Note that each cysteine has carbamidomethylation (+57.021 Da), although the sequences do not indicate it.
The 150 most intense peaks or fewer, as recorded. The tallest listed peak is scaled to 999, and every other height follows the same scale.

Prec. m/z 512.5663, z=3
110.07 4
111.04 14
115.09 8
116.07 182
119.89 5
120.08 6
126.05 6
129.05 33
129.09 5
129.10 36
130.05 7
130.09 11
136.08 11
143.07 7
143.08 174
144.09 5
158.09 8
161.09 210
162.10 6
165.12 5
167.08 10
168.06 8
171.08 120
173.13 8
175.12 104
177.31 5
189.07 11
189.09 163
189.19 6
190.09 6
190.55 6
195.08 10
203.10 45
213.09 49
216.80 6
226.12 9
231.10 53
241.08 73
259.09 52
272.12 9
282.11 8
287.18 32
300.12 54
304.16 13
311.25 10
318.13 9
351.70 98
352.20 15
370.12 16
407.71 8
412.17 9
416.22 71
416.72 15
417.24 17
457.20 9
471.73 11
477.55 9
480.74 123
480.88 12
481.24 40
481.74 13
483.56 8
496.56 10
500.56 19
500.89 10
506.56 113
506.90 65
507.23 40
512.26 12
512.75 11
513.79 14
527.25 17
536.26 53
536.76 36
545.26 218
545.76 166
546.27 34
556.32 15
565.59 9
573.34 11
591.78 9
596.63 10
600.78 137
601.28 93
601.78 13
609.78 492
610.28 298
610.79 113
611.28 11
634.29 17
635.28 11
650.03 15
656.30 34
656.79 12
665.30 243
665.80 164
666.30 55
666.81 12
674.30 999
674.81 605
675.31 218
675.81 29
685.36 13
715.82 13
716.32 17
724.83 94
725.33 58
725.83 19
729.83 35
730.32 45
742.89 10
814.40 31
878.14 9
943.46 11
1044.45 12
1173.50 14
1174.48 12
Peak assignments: 130.05 y1-H2O; 161.09 a2; 162.10 a2 13C; 171.08 b2-H2O; 189.09 b2; 190.09 b2 13C; 203.10 internal-TE-CO; 213.09 internal-TE-H2O; 231.10 internal-TE; 241.08 internal-EE-H2O; 259.09 internal-EE; 300.12 b3-H2O; 304.16 y2; 318.13 b3; 351.70 y5 2+; 352.20 y5 2+ 13C; 416.22 y6 2+; 416.72 y6 2+ 13C; 471.73 y7-H2O 2+; 480.74 y7 2+; 481.24 y7 2+ 13C; 481.74 y7 2+ 13C2; 506.56 parent-H2O 3+; 506.90 parent-H2O 3+ 13C; 507.23 parent-H2O 3+ 13C2; 536.26 y8-H2O 2+; 536.76 y8-H2O 2+ 13C; 545.26 y8 2+; 545.76 y8 2+ 13C; 546.27 y8 2+ 13C2; 600.78 y9-H2O 2+; 601.28 y9-H2O 2+ 13C; 601.78 y9-H2O 2+ 13C2; 609.78 y9 2+; 610.28 y9 2+ 13C; 610.79 y9 2+ 13C2; 665.30 y10-H2O 2+; 665.80 y10-H2O 2+ 13C; 666.30 y10-H2O 2+ 13C2; 666.81 y10-H2O 2+ 13C3; 674.30 y10 2+; 674.81 y10 2+ 13C; 675.31 y10 2+ 13C2; 675.81 y10 2+ 13C3; 685.36 y5-NH3; 715.82 y11-H2O 2+; 716.32 y11-NH3 2+; 724.83 y11 2+; 725.33 y11 2+ 13C; 725.83 y11 2+ 13C2; 814.40 y6-NH3; 943.46 y7-NH3
Interpretation: STEEEEERLERE (confidence 99%)
Modified residues: none
Molecular formula: C60H98N18O29
Theoretical neutral mass: 1534.6747 Da
Source protein: Carnosine N-methyltransferase (CARNMT1, Q8N4J0)
Location: 53-64
Species: Homo sapiens
Order not shown by the fragments: R8-E10, R11-E12

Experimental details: Sampled organism(s): Homo sapiens. The fragments were produced by HCD.